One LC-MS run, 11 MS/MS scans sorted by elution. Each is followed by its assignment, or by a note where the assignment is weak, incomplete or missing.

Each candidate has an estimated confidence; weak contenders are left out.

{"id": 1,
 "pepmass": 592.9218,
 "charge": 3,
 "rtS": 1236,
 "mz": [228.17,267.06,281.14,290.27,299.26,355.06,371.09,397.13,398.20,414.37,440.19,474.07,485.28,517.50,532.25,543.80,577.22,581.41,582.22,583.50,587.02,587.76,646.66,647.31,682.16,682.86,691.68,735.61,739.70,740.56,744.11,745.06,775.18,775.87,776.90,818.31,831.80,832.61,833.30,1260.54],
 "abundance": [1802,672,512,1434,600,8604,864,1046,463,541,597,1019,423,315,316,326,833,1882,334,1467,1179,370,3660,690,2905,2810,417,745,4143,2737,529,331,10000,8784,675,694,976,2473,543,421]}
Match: LNADADDDVN(+0.98)AEKDDR 85%
Error: -0.6 ppm | Backbone bonds with an ion: 8 of 15 | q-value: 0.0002
Peak identities: 228.17: b2, 281.14: b3-H2O, 290.27: y2, 299.26: b3, 355.06: y9+++, 397.13: b4-NH3, 414.37: b4, 474.07: y8++, 485.28: b5, 517.50: y14+++, 587.02: precursor-H2O+++, 646.66: y11++, 682.16: y12++, 735.61: b14-H2O++, 739.70: y13++, 775.18: y14++, 832.61: y15++

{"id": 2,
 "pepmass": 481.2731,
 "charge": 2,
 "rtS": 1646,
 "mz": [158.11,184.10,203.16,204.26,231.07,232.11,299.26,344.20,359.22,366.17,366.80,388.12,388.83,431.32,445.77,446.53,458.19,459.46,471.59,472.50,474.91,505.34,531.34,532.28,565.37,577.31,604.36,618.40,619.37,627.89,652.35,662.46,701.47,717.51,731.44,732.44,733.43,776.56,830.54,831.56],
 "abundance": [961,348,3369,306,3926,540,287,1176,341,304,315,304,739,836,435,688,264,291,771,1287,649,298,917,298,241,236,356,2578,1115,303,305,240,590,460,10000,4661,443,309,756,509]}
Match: MVISGN(+0.98)VLK 95%
Error: +0.3 ppm | Backbone bonds with an ion: 5 of 8 | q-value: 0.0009
Peak identities: 203.16: a2, 231.07: b2, 344.20: b3, 359.22: y3, 431.32: b4, 472.50: precursor-H2O++, 531.34: y5, 532.28: y5 13C, 618.40: y6, 619.37: y6 13C, 731.44: y7, 732.44: y7 13C, 830.54: y8, 831.56: y8 13C

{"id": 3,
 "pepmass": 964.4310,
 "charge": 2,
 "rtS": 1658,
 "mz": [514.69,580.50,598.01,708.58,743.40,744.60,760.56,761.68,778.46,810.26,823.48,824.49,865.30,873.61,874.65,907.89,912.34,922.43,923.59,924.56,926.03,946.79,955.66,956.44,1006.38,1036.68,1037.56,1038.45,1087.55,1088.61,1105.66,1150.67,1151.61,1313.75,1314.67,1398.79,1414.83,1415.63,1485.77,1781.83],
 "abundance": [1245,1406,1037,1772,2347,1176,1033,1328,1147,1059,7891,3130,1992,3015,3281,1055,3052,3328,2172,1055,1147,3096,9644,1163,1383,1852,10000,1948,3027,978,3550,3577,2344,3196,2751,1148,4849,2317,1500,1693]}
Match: QADAGATYIDVN(+0.98)C(+57.02)GNMVK 60% / QADAGATYIDVNC(+57.02)GN(+0.98)MVK 35%
Peak identities, assuming the first: 708.58: y6, 743.40: y13++, 760.56: b8-H2O, 778.46: b8, 823.48: y7, 824.49: y7 13C, 865.30: y16++, 873.61: b9-H2O, 922.43: y8, 923.59: y8 13C, 955.66: precursor-H2O++, 1037.56: y9, 1038.45: y9 13C, 1087.55: b11-H2O, 1105.66: b11, 1150.67: y10, 1151.61: y10 13C, 1313.75: y11, 1314.67: y11 13C, 1414.83: y12, 1485.77: y13, 1781.83: b17

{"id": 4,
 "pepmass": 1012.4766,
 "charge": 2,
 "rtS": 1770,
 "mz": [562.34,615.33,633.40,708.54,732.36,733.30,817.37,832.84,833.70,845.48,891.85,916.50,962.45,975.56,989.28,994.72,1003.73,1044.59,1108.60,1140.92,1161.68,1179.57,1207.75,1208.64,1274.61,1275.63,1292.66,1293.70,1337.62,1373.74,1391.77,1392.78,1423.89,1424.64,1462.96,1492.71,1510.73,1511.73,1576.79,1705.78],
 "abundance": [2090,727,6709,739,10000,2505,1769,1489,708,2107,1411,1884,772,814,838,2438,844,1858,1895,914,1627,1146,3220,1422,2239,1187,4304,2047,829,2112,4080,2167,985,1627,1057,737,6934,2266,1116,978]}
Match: EIDGVSSEYQAIVANEN(+0.98)GK 95%
Error: +0.2 ppm | Backbone bonds with an ion: 11 of 18 | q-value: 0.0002
Peak identities: 562.34: y5, 615.33: y6-H2O, 633.40: y6, 732.36: y7, 733.30: y7 13C, 817.37: b8, 845.48: y8, 916.50: y9, 962.45: b9-H2O, 1003.73: precursor-H2O++, 1044.59: y10, 1108.60: b10, 1179.57: b11, 1207.75: y11, 1208.64: y11 13C, 1274.61: b12-H2O, 1292.66: b12, 1293.70: b12 13C, 1373.74: b13-H2O, 1391.77: b13, 1392.78: b13 13C, 1423.89: y13, 1492.71: y14-H2O, 1510.73: y14, 1511.73: y14 13C, 1576.79: b15, 1705.78: b16

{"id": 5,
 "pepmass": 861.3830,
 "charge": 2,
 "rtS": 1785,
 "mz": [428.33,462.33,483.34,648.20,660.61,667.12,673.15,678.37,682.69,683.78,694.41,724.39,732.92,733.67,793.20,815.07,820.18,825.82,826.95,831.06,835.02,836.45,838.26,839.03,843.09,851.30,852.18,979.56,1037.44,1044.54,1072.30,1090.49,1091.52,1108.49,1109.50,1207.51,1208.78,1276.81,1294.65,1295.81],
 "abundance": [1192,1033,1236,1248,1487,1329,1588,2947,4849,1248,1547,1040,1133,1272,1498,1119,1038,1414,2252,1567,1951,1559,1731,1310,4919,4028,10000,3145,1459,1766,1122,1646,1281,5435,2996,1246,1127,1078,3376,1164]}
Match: AWGLSVESDVDTGN(+0.98)DR 65% / AWGISVESDVDTGN(+0.98)DR 30%
Peak identities, assuming the first: 428.33: b4, 462.33: y4, 678.37: y6, 732.92: y14++, 852.18: precursor-H2O++, 979.56: y9, 1044.54: b10, 1090.49: y10-H2O, 1108.49: y10, 1109.50: y10 13C, 1207.51: y11, 1294.65: y12, 1295.81: y12 13C

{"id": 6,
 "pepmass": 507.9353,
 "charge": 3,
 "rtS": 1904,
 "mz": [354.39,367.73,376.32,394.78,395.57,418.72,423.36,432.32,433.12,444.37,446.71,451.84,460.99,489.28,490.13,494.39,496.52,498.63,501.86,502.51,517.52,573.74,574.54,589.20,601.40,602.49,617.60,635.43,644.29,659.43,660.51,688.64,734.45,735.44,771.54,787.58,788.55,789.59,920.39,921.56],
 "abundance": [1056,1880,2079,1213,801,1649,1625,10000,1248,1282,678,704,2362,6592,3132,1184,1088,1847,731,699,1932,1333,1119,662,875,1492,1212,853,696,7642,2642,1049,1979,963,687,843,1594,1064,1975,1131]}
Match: N(+0.98)GHIPDVEGIISAAK 95%
Error: +0.4 ppm | Backbone bonds with an ion: 9 of 14 | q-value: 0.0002
Peak identities: 367.73: b7++, 376.32: y4, 394.78: y8++, 423.36: b4 or b8-H2O++, 432.32: b8++, 444.37: y9++, 451.84: b9-H2O++, 460.99: b9++, 489.28: y5, 501.86: y10++, 517.52: b10++, 573.74: b11++, 602.49: y6, 617.60: b12++, 635.43: b6, 659.43: y7, 660.51: y7 13C, 688.64: b14++, 734.45: b7, 735.44: b7 13C, 771.54: y8-NH3, 788.55: y8

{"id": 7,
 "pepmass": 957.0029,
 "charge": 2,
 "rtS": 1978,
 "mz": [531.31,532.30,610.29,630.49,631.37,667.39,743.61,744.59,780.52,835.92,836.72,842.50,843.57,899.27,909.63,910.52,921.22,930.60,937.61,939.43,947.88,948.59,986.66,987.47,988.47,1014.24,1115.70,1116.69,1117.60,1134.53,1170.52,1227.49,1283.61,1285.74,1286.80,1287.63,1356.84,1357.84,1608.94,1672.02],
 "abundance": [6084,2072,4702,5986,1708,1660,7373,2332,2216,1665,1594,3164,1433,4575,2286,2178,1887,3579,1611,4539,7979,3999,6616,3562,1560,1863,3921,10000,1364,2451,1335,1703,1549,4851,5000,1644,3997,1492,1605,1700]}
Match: QIAEN(+0.98)AGLEGSVIVNELR 50% / Q(+0.98)IAENAGLEGSVIVNELR 40%
Peak identities, assuming the first: 531.31: y4, 532.30: y4 13C, 610.29: b6-H2O, 630.49: y5, 631.37: y5 13C, 667.39: b7-H2O, 743.61: y6, 744.59: y6 13C, 780.52: b8-H2O, 842.50: y7, 843.57: y7 13C, 909.63: b9-H2O, 947.88: precursor-H2O++, 986.66: y9, 987.47: y9 13C, 1115.70: y10, 1170.52: b12, 1283.61: b13, 1285.74: y12, 1356.84: y13, 1357.84: y13 13C, 1608.94: b16-NH3, 1672.02: y16

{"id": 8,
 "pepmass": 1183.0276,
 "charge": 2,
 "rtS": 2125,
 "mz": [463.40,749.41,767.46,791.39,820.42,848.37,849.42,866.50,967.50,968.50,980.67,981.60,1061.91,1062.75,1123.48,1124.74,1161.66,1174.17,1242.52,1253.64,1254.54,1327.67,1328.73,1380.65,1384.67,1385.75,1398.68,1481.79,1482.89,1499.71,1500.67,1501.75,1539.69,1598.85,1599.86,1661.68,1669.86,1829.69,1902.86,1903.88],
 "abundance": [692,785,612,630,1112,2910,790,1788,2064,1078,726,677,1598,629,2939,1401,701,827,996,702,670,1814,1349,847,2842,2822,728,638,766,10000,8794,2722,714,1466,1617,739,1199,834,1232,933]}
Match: GSVYEC(+57.02)AVN(+0.98)GGFGVFDEINMAK 95%
Error: +0.2 ppm | Backbone bonds with an ion: 11 of 21 | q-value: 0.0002
Peak identities: 463.40: y4, 749.41: b7-H2O, 767.46: b7, 820.42: y7, 848.37: b8-H2O, 866.50: b8, 967.50: y8, 968.50: y8 13C, 1061.91: y19++, 1123.48: y10, 1174.17: precursor-H2O++, 1242.52: b12, 1253.64: y11-NH3, 1254.54: y11-NH3 13C, 1327.67: y12, 1328.73: y12 13C, 1380.65: b14-H2O, 1384.67: y13, 1385.75: y13 13C, 1398.68: b14, 1481.79: y14-H2O, 1499.71: y14, 1500.67: y14 13C, 1598.85: y15, 1599.86: y15 13C, 1669.86: y16, 1829.69: y17, 1902.86: b18, 1903.88: b18 13C

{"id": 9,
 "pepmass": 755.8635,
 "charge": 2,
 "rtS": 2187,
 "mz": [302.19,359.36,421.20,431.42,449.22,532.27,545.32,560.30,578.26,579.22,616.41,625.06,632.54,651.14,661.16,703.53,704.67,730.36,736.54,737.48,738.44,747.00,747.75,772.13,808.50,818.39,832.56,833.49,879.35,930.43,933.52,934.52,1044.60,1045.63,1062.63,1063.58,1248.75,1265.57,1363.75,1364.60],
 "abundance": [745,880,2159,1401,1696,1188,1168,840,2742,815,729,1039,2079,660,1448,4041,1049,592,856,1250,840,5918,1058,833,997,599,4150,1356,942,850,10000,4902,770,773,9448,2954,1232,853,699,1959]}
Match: FN(+0.98)WETEASWLVK 98%
Error: -1.0 ppm | Backbone bonds with an ion: 11 of 11 | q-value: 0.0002
Peak identities: 359.36: y3, 421.20: a3, 449.22: b3, 545.32: y4, 560.30: b4-H2O, 578.26: b4, 579.22: b4 13C, 625.06: y10++, 632.54: y5, 703.53: y6, 704.67: y6 13C, 747.00: precursor-H2O++, 808.50: b6, 832.56: y7, 833.49: y7 13C, 879.35: b7, 933.52: y8, 934.52: y8 13C, 1044.60: y9-H2O, 1045.63: y9-NH3, 1062.63: y9, 1063.58: y9 13C, 1248.75: y10, 1265.57: b10, 1363.75: y11, 1364.60: b11

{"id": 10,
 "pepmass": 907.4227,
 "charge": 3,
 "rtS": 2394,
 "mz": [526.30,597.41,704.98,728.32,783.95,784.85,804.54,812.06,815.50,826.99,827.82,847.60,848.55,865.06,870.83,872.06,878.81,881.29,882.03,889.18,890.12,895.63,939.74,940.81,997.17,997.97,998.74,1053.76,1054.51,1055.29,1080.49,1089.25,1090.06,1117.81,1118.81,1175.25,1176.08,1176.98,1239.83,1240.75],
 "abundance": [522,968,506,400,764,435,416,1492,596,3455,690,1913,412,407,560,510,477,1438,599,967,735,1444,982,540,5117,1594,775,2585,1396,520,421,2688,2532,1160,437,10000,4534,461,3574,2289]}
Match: ELEN(+0.98)GALDALATIDHDTSFLEDMAK 80%
Peak identities: 526.30: b5-H2O, 704.98: y12++, 728.32: b7, 783.95: y22+++, 812.06: y14++, 826.99: y23+++, 847.60: y15++, 882.03: b17-H2O++, 939.74: y17++, 997.17: y18++, 1053.76: y19++, 1089.25: y20++, 1117.81: y21++, 1175.25: y22++, 1239.83: y23++

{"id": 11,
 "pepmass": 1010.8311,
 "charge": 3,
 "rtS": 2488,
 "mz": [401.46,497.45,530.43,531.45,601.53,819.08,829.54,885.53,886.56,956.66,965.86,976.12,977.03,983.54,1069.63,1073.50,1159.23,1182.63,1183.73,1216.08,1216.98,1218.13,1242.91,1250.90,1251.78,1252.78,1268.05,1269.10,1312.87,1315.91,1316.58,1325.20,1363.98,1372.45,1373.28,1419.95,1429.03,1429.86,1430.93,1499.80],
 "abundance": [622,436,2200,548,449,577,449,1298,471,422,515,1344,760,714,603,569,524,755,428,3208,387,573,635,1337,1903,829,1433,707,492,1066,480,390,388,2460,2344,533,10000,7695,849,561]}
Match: VNVAITN(+0.98)GEAVIEGMADMEEAGNLAELIR 75%
Peak identities: 401.46: y3, 497.45: b5, 530.43: y4, 531.45: y4 13C, 601.53: y5, 885.53: y8, 886.56: y8 13C, 956.66: y9, 1069.63: b11, 1073.50: b21++, 1159.23: b23++, 1182.63: b12, 1183.73: b12 13C, 1250.90: b25++, 1268.05: y24++, 1315.91: b26++, 1372.45: b27++, 1419.95: b28-H2O++, 1429.03: b28++, 1499.80: b15

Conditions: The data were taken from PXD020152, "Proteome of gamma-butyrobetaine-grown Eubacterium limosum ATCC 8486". Sample source (organism): Eubacterium limosum. Experimental condition: strain: ATCC 8486; genome: CP019962.1; material: cells; treatment: gamma-butyrobetaine as growth substrate; dose: 50 mM; medium: defined anaerobic low salt medium. enzyme=trypsin. Spectra from Orbitrap Fusion. The fragment scans are low resolution (about ±0.5 m/z).